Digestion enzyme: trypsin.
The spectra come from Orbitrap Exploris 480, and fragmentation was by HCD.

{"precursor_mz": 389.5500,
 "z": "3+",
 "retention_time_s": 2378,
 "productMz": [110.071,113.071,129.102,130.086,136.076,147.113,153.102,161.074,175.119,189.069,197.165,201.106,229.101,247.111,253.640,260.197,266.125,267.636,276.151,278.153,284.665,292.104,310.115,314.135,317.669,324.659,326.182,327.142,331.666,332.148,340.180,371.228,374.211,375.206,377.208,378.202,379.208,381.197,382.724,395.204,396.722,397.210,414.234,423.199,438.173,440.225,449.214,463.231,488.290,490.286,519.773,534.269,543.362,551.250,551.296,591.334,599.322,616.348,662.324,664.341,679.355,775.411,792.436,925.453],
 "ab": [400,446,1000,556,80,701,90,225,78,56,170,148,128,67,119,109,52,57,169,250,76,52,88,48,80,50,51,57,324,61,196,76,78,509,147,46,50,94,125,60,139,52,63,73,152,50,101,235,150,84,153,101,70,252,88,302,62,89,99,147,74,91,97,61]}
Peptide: KIGDHQLPMK
ID confidence: near certain, 99%
Other candidates: none
Modified residues: none; Share of listed intensity explained: 66%; Backbone bonds with an ion: 8 of 9; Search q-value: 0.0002; Observed mass: 1165.628 Da; Residues the ladder does not order: G3-D4
What each peak is: 110.071 (immonium H) | 129.102 (y1-H2O) | 130.086 (y1-NH3) | 147.113 (y1) | 201.106 (internal PM-CO) | 229.101 (internal PM) | 266.125 (internal HQ) | 267.636 (b5-NH3^2+) | 276.151 (b5^2+) | 278.153 (y2) | 310.115 (internal GDH) | 331.666 (b6-NH3^2+) | 340.180 (b6^2+) | 375.206 (y3) | 377.208 (y6^2+) | 379.208 (internal HQL) | 396.722 (b7^2+) | 397.210 (b4-NH3) | 414.234 (b4) | 423.199 (internal IGDH) | 438.173 (internal GDHQ) | 463.231 (y8^2+) | 488.290 (y4) | 519.773 (y9^2+) | 534.269 (b5-NH3) | 551.296 (b5) | 599.322 (y5-NH3) | 616.348 (y5) | 662.324 (b6-NH3) | 679.355 (b6) | 775.411 (b7-NH3) | 792.436 (b7) | 925.453 (y8)